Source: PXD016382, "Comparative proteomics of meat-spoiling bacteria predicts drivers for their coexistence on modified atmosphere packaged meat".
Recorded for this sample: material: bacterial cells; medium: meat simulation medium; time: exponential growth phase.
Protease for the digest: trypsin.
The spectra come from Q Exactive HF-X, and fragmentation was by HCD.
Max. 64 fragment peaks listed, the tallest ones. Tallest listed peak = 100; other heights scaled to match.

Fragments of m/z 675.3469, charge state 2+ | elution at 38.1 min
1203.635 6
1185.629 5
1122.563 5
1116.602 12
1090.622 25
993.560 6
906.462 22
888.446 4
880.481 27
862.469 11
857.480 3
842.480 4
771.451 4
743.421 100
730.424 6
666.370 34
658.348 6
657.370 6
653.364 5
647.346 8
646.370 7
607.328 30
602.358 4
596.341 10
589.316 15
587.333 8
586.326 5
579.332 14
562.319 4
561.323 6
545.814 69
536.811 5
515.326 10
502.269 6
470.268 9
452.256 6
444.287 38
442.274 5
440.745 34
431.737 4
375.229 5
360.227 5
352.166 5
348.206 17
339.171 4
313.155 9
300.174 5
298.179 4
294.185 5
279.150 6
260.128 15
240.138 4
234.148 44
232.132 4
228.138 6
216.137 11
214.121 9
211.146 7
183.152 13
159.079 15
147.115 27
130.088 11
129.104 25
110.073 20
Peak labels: {"129.10": "y1-H2O", "130.09": "y1-NH3", "147.12": "y1", "228.14": "b2", "360.23": "y3", "602.36": "y5", "730.42": "y6", "1122.56": "y9"}
Rank 1: LNDNYQEINVK
Probability: 90%
Theoretical neutral mass: 1348.6623 Da
Precursor error: +12.6 ppm
Share of listed intensity explained: 10%
Further peaks fit a co-eluting peptide: TGTPIHPMAPLSK, 2+, precursor 675.37. Ions: b2 159.08, y2 234.15, b3 260.13, y4 444.29, b5 470.27, y5 515.33, b6 607.33, y6 646.37, y7 743.42, y8 880.48, b9 906.46, y10 1090.62, b11 1116.60, b12 1203.64